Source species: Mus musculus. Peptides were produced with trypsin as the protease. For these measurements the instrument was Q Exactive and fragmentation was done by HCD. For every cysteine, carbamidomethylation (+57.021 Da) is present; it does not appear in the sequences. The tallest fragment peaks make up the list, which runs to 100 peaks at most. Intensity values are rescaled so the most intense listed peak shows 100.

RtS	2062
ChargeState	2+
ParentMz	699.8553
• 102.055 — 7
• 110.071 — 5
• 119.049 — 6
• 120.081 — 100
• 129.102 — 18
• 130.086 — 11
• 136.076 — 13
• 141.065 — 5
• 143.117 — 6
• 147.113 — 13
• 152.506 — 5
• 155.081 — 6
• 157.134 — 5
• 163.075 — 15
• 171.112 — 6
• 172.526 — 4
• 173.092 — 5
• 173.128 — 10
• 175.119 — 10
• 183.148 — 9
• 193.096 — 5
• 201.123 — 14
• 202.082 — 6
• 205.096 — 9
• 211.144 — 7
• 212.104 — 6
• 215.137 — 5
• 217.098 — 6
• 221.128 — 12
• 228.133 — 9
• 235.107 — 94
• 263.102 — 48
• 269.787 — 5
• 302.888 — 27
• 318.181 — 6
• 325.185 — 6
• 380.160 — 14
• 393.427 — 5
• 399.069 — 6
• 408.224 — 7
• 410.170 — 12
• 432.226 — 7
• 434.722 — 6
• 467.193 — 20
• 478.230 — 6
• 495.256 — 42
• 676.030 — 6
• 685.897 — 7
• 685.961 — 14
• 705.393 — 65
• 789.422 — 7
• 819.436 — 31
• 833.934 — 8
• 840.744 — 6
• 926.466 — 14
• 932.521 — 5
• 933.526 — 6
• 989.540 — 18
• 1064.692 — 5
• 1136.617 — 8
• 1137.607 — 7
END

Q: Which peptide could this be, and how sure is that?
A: DFFGINPISNFK (prob. 0.99)

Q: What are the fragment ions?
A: 120.081 imm F, 129.102 y1-H2O, 130.086 y1-NH3, 143.117 int GI-CO, 147.113 y1, 171.112 int GI, 173.128 int IS-CO, 183.148 int PI-CO, 201.123 int IS, 202.082 int SN, 205.096 int FG, 211.144 int PI, 212.104 int NP, 228.133 int IN, 235.107 a2, 263.102 b2, 318.181 int FGI, 325.185 int INP, 408.224 y3, 410.170 b3, 432.226 int FGIN, 467.193 b4, 478.230 y4-NH3, 495.256 y4, 705.393 y6, 819.436 y7, 932.521 y8, 933.526 y8 isotope, 989.540 y9, 1136.617 y10

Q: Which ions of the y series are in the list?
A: y1, y3, y4, y6, y7, y8, y9 and y10.

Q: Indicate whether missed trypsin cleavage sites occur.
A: No site was missed.